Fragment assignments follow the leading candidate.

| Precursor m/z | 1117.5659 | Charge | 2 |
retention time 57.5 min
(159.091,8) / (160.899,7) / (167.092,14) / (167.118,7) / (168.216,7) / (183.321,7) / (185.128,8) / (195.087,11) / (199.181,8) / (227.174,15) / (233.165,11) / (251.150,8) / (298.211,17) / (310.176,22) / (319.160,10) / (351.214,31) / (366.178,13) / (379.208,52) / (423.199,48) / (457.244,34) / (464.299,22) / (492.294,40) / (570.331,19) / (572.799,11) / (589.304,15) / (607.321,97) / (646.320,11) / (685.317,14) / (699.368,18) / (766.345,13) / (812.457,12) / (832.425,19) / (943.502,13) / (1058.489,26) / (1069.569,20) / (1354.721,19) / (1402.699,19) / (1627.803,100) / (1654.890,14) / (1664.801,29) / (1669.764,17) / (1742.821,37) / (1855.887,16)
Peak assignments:
- internal GH-CO, 167.09
- b2-H2O, 167.12
- b2, 185.13
- internal GH, 195.09
- internal HL, 251.15
- y2, 310.18
- a4, 351.21
- internal HLD, 366.18
- b4, 379.21
- internal GHLD, 423.20
- y3, 457.24
- a5, 464.30
- b5, 492.29
- y4, 570.33
- b13-H2O++, 572.80
- b6-H2O, 589.30
- b6, 607.32
- b14++, 646.32
- y5, 699.37
- y6, 812.46
- b9, 832.43
- y7, 943.50
- y12, 1402.70
- y15, 1627.80
- b17, 1664.80
- y16, 1742.82
- y17, 1855.89
Potential peptides:
  AIGHLDPGAASTAEMLEIFYK (99%)
Chemical formula: C101H156N24O31S | Error: +3.7 ppm | Bonds covered: 11 of 20 | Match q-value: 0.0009 | Protein: phosphoenolpyruvate--glycerone phosphotransferase (dhaL, E6MG44) | Protein positions: 191-211 | Taxon: Pseudoramibacter alactolyticus | Precursor neutral mass: 2233.117 Da

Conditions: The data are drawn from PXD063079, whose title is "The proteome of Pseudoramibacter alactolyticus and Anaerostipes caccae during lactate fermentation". Species in the dataset: Anaerostipes caccae and Pseudoramibacter alactolyticus. Experimental condition: material: cells; time: mid-exponential phase. Proteins were digested with trypsin. The fragmentation method was HCD, and the measurements were made on Q Exactive.